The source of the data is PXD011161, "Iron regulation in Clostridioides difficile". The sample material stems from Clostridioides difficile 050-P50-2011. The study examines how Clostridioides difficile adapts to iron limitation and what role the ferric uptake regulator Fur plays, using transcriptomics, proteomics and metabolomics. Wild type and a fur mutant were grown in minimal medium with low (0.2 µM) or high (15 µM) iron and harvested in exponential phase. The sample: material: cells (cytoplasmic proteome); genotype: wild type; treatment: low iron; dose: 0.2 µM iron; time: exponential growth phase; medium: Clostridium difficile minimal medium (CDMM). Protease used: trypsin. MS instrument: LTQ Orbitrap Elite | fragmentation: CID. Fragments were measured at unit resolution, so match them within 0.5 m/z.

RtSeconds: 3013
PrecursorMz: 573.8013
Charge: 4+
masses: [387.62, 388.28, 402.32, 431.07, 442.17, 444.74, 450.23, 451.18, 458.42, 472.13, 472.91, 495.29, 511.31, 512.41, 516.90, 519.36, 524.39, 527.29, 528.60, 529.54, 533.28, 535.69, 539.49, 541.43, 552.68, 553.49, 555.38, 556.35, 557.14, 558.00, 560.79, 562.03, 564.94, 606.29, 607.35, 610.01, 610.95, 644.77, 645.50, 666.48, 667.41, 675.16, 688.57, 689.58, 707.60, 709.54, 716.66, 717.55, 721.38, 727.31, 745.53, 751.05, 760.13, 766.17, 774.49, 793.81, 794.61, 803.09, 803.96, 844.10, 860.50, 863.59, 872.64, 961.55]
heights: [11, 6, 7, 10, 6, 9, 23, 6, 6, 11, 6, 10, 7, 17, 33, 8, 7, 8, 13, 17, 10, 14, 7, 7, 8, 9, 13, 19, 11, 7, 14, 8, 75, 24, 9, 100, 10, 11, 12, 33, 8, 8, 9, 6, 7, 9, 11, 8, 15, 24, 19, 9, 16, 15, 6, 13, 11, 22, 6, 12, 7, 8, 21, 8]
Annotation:
b7^2	402.32
y4	450.23
y4 13C	451.18
y11^2	552.68
y6	606.29
y6 13C	607.35
y12^2	610.01
y13^2	666.48
b13^2 or y14^2	716.66
y21^3	727.31
y15^2	745.53
b14-H2O^2	751.05
b14^2	760.13
y8	774.49
y16^2	803.09
b16^2	844.10
b8	860.50
b17-H2O^2	863.59
b17^2	872.64
b9	961.55
Likeliest peptide: IPHLNLN(deam)GTINDKSPAGVSESK, 80%; IPHLN(deam)LNGTINDKSPAGVSESK, 10%